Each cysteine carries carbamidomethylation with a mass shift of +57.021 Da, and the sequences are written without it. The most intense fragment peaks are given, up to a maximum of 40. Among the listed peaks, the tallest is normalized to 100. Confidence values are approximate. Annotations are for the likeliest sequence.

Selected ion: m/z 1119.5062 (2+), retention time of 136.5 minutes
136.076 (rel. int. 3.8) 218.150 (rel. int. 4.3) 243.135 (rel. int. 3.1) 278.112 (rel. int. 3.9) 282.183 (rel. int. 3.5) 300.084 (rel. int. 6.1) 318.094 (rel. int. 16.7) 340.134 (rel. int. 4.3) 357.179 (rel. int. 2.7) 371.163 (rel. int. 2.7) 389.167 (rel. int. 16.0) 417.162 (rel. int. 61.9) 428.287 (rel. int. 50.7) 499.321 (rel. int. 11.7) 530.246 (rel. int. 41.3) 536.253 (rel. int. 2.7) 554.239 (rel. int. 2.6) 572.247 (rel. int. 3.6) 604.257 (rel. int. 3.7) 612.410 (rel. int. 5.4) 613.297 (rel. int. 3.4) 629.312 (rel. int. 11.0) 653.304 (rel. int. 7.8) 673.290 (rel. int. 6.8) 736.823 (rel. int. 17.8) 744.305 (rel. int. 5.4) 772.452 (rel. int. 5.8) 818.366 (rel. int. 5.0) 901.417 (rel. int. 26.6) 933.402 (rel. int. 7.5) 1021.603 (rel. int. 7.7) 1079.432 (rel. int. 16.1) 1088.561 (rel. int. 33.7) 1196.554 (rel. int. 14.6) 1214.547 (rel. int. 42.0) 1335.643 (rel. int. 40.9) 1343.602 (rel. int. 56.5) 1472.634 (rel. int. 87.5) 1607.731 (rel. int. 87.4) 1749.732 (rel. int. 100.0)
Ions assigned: imm Y 136.076 | internal EL 243.135 | internal YN 278.112 | b(5)-H2O 554.239 | b(5) 572.247 | b(6)-H2O 653.304 | b(12)^2+ 736.823 | b(13)^2+ 818.366 | b(10)-H2O 1196.554 | b(10) 1214.547 | b(11) 1343.602 | b(12) 1472.634 | b(14) 1749.732
Peptide: EAEELVEREEEEYNIEVE (90%)
Modified residues: none
Molecular formula: C94H144N22O41
Theoretical neutral mass: 2236.9859 Da
Precursor mass error: +5.3 ppm
Stretches of unproven order: E1-L5, V6-E10, I15-E18

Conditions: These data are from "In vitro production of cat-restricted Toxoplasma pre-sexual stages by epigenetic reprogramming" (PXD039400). Organisms in this study: Homo sapiens and Toxoplasma gondii RH. Recorded for this sample: strain: RH AP2XII-1 mAID / AP2XI-2 mAID; material: infected human foreskin fibroblast cells; genotype: AP2XII-1 and AP2XI-2 conditional double knockdown (auxin-inducible degron); treatment: indole-3-acetic acid (AP2 depletion); time: 48 h; medium: DMEM with 10% fetal bovine serum. The peptides come from proteins digested with trypsin. Note that the instrument was Q Exactive HF.